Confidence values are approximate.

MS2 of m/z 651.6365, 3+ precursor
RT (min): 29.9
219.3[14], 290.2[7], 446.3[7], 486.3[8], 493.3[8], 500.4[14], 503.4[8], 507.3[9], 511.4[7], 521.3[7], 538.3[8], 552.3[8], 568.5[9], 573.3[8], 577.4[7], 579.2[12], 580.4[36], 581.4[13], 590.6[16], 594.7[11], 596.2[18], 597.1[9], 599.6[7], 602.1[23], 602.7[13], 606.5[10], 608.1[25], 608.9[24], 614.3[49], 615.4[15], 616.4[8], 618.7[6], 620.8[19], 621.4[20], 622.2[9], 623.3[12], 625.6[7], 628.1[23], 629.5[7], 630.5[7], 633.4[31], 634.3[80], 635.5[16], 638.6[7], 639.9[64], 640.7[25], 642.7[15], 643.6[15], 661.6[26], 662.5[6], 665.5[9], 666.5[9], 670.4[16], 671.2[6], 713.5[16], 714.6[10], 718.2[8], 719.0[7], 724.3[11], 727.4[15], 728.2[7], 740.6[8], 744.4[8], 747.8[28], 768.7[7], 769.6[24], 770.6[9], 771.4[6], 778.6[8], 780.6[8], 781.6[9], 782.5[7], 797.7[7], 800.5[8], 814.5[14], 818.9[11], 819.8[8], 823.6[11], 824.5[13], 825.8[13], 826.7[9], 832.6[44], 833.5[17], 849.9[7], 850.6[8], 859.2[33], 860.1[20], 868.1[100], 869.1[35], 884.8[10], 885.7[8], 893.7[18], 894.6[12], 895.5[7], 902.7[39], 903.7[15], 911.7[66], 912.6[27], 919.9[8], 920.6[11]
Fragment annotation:
219.3,y2 +SL
290.2,y3 +A
500.4,y5 +PI
614.3,y6 +N
713.5,y7 +V
800.5,y8 +S
507.3,b6
577.4,b13(2+)
620.8,b14(2+) +S
670.4,b15(2+) +V
727.4,b16(2+) +N
832.6,b18(2+) +PI
868.1,b19(2+) +A
911.7,b20(2+) +S
859.2,b19-H2O(2+)
902.7,b20-H2O(2+)
615.4,y6 M+1
714.6,y7 M+1
Ranked matches:
* TSSGSSPSSSSSNSVNPIASL, highly likely, 90%
Theoretical neutral mass: 1951.8971 Da
Precursor error: -4.8 ppm
Explained intensity: 29%
From protein: CUGBP Elav-like family member 1 (CELF1, Q92879)
Organism: Homo sapiens

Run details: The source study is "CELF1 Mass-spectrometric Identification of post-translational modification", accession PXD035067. Derived from Homo sapiens. GFP-trap immunoprecipitation of GFP-CELF1, SDS-PAGE gel excision (50-120 kDa), trypsin or chymotrypsin digestion; nano-LC C18 45 min gradient, Orbitrap Fusion Lumos DDA top 30, CID ion trap MS/MS; Mascot search with phospho and GlyGly modifications. Conditions of this sample: strain: MCF-10A; material: cells, GFP-CELF1 immunoprecipitate gel band; genotype: overexpression of GFP-tagged wild-type CELF1; extract: chymotrypsin digest. Digest: chymotrypsin. Spectra were acquired by CID fragmentation; the instrument was Orbitrap Fusion Lumos. MS2 resolution: low (0.5 m/z tolerance).